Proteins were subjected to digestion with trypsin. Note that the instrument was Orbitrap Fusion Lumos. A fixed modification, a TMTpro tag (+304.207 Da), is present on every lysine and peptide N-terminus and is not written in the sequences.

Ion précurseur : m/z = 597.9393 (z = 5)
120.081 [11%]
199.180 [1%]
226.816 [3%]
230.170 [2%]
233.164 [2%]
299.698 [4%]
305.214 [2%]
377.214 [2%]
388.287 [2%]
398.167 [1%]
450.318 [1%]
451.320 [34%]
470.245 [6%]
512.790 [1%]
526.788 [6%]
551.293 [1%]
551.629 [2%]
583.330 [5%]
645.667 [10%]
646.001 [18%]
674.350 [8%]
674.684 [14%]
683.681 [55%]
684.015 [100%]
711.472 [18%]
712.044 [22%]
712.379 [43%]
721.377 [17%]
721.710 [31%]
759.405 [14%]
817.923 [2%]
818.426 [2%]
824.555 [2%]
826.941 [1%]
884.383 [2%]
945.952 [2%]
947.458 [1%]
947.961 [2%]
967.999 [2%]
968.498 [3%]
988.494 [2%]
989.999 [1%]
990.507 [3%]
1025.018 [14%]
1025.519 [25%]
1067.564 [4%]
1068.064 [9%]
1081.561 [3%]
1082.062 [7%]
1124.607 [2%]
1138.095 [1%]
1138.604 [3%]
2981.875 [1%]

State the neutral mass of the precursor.
Neutral mass: 2984.660 Da; formula: (m/z − 1.00728) × 5.

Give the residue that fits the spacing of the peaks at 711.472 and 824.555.
The gap comes to 113.083. The residue that fits is leucine or isoleucine (L/I), residue mass 113.084.

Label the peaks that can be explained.
451.320 y1 +K, 299.698 y2^2+ +F, 711.472 y3 +L, 824.555 y4 +L, 377.214 b3^2+ +RYE, 470.245 b5^2+ +GE, 526.788 b6^2+ +I, 583.330 b7^2+ +I, 551.293 b11^3+, 967.999 b14^2+ +PGE, 645.667 b14^3+, 1025.018 b15^2+ +N, 683.681 b15^3+, 1081.561 b16^2+ +I, 721.377 b16^3+, 1138.095 b17^2+ +L, 817.923 b11-17^2+, 398.167 PGEN internal, 120.081 imm(F), 305.214 whole tag, 551.629 b11^3+ isotope, 646.001 b14^3+ isotope, 684.015 b15^3+ isotope, 721.710 b16^3+ isotope, 818.426 b11-17^2+ isotope, 968.498 b14^2+ isotope, 1025.519 b15^2+ isotope, 1082.062 b16^2+ isotope, 1138.604 b17^2+ isotope

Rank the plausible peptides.
RYEGEIIQSDRPGENILLFK (near certain)

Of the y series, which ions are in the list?
y1, y2, y3 and y4.

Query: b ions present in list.
b3, b5, b6, b7, b11, b14, b15, b16 and b17.